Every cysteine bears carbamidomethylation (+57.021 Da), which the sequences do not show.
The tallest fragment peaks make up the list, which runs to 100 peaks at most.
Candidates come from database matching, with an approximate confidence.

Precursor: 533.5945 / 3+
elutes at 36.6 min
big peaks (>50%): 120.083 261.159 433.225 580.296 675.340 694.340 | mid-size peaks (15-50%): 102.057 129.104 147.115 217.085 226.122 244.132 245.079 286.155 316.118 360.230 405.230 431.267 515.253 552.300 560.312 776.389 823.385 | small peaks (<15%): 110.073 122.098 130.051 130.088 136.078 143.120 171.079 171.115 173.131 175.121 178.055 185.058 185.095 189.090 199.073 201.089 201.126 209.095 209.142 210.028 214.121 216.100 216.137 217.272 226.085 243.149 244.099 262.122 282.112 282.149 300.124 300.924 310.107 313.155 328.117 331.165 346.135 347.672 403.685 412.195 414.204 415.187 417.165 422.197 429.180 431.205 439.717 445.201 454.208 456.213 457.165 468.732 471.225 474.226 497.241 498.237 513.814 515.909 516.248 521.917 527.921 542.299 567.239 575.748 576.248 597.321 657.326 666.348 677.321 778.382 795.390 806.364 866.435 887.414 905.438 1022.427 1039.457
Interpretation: REFFNETDEAVNK (almost certain)
Mods: none
Calculated mass: 1597.7372 Da
Mass error: +15.3 ppm
Bonds covered: 11 of 12
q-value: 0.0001
Organism: Brochothrix thermosphacta
Residues whose order the peaks leave open: R1-E2
Fragment ions: 102.057 -> immonium E | 120.083 -> immonium F | 129.104 -> y1-H2O+ | 130.088 -> y1-NH3+ | 143.120 -> internal AV-CO | 147.115 -> y1+ | 171.115 -> internal AV | 189.090 -> internal TD-CO | 199.073 -> internal TD-H2O | 201.089 -> internal EA | 214.121 -> internal VN | 216.137 -> y4++ | 217.085 -> internal TD | 243.149 -> y2-H2O+ | 244.132 -> y2-NH3+ | 245.079 -> internal DE | 261.159 -> y2+ | 262.122 -> internal FN | 286.155 -> b2+ | 316.118 -> internal DEA | 347.672 -> b5++ | 360.230 -> y3+ | 403.685 -> b6-NH3++ | 405.230 -> a3+ | 412.195 -> b6++ | 414.204 -> internal EAVN | 415.187 -> internal DEAV | 417.165 -> internal TDEA | 431.267 -> y4+ | 433.225 -> b3+ | 454.208 -> b7-NH3++ | 527.921 -> precursor-NH3+++ | 542.299 -> y5-H2O+ | 552.300 -> a4+ | 560.312 -> y5+ | 575.748 -> b9-H2O++ | 576.248 -> b9-NH3++ | 580.296 -> b4+ | 657.326 -> y6-H2O+ | 666.348 -> a5+ | 675.340 -> y6+ | 694.340 -> b5+ | 776.389 -> y7+ | 795.390 -> a6+ | 806.364 -> b6-NH3+ | 823.385 -> b6+ | 905.438 -> y8+ | 1022.427 -> b8-NH3+ | 1039.457 -> b8+

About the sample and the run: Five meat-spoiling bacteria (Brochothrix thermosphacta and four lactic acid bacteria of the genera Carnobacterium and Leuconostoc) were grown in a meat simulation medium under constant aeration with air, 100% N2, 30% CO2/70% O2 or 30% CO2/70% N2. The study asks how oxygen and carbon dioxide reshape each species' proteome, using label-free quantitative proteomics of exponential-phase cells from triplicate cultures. Sample conditions: material: bacterial cells; medium: meat simulation medium; time: exponential growth phase. Peptides were produced with trypsin as the protease. Acquired on Q Exactive HF-X with HCD.